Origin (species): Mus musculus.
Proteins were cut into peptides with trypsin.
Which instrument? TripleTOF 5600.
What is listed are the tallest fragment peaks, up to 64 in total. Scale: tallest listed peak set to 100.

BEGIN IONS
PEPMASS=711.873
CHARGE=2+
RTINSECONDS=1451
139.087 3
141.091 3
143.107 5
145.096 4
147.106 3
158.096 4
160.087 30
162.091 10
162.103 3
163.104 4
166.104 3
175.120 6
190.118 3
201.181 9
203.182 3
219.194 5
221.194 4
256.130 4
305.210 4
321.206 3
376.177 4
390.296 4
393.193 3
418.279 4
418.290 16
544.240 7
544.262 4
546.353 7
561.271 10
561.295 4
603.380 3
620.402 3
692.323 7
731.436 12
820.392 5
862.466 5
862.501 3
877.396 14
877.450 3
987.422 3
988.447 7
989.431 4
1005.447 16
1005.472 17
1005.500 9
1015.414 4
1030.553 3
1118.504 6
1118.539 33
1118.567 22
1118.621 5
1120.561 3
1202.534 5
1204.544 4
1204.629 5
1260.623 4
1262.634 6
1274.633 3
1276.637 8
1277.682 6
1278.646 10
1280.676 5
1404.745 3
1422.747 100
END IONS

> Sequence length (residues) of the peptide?
Its length is 10 residues.

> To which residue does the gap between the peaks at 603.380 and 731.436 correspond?
The difference is 128.056, which corresponds to glutamine (Q), residue mass 128.059.

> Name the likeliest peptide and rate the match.
(itraq8)-LQGQMPASMR
Probability: 99%
Also possible: -

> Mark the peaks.
175.120 y1
393.193 y3
561.271 y5
692.323 y6
820.392 y7
877.396 y8
1005.472 y9
418.290 b1
546.353 b2
603.380 b3
731.436 b4
862.466 b5
1030.553 b7
544.262 y5-NH3
988.447 y9-NH3
390.296 a1
1422.747 prec
256.130 internal PAS
305.210 tag ion

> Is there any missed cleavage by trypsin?
The peptide contains none.

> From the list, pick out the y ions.
y1, y3, y5, y6, y7, y8 and y9.

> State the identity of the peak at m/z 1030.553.
What appears at m/z 1030.553 is b7, namely the first 7 residues (LQGQMPA), charge 1+.

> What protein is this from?
Probable ATP-dependent RNA helicase DDX28 (Ddx28, Q9CWT6), residues 427 to 436.